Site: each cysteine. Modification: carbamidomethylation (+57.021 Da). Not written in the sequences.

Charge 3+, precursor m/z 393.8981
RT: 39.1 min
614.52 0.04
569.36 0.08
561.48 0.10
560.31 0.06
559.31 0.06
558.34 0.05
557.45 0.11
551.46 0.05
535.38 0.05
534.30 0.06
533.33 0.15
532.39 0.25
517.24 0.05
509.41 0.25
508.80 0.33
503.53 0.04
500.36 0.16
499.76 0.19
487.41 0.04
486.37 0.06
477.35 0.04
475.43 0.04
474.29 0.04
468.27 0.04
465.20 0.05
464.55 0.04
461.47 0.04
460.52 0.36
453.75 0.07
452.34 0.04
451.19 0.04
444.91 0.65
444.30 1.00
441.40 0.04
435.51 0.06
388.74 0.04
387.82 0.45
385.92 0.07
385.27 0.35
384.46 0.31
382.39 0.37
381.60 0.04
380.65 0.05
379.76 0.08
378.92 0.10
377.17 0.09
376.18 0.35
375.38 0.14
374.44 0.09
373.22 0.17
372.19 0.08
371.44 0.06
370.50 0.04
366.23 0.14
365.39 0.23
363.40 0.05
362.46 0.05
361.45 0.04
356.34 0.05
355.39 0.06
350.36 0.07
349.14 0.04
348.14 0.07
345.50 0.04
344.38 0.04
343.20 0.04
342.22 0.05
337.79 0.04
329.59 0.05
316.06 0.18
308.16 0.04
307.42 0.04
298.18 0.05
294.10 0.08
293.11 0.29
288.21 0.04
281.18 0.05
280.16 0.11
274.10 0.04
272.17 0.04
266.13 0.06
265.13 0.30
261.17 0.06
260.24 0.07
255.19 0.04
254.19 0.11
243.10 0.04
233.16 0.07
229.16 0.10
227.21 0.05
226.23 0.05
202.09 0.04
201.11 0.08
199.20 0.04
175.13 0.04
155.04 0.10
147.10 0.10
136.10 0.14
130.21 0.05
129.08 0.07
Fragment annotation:
y1 +K: 147.10
y2 +L: 260.24
y3 +L: 373.22
y4 +L: 486.37
y5 +K: 614.52
y6^2 +C: 387.82
y7^2 +I: 444.30
y8^2 +E: 508.80
b2 +YE: 293.11
b7^2: 460.52
a2: 265.13
immonium Y: 136.10
Putative IDs:
#1 YEICKLLLK [99%]
PTMs: only the fixed ones
Formula: C55H94N12O14S
Calculated monoisotopic mass: 1178.6733 Da
Measured neutral mass: 1178.672 Da
Residues the ladder does not order: none

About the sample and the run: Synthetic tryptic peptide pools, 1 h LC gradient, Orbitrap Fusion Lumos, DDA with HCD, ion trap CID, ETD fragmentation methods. The sample: run type: standard; material: synthetic tryptic peptide pool. How were the ions fragmented? By CID. Fragments were measured at unit resolution, so match them within 0.5 m/z. Sample: chemically synthesised peptides.